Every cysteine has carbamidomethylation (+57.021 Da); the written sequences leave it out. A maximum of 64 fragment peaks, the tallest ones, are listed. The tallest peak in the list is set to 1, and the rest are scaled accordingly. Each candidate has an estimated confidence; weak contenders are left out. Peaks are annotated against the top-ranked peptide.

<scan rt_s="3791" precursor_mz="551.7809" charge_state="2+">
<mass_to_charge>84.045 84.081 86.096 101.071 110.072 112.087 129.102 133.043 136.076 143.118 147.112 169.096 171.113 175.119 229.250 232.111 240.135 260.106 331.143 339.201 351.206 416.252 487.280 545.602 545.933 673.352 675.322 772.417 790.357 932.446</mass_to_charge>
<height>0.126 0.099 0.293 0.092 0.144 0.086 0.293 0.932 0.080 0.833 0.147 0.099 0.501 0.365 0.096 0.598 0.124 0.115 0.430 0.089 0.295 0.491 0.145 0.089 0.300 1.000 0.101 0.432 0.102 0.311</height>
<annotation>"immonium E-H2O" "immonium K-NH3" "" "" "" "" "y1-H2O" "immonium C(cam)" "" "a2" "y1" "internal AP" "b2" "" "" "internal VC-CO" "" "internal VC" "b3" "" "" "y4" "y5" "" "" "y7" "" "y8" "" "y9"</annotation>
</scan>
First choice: AVCVGEAPTAK
Est. probability: 0.99
Monoisotopic mass: 1101.5488 Da
Share of listed intensity explained: 74%
Bond coverage: 6 of 10
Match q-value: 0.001
Protein match: Propionyl-CoA carboxylase alpha chain, mitochondrial (pcca-1, Q19842)
Measured neutral mass: 1101.547 Da
Order not fixed by the main ion series: A1-V2, G5-E6, P8-A10

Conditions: The sample derives from Caenorhabditis elegans. The sample: material: whole animals, neuronal proteins labelled by TurboID; genotype: pkc-1(nj3) loss of function; pan-neuronal TurboID; time: young adult; extract: streptavidin-enriched proteins, total peptides. The peptides result from digestion with trypsin. Mass spectrometer: Q Exactive HF. Fragmentation method: HCD.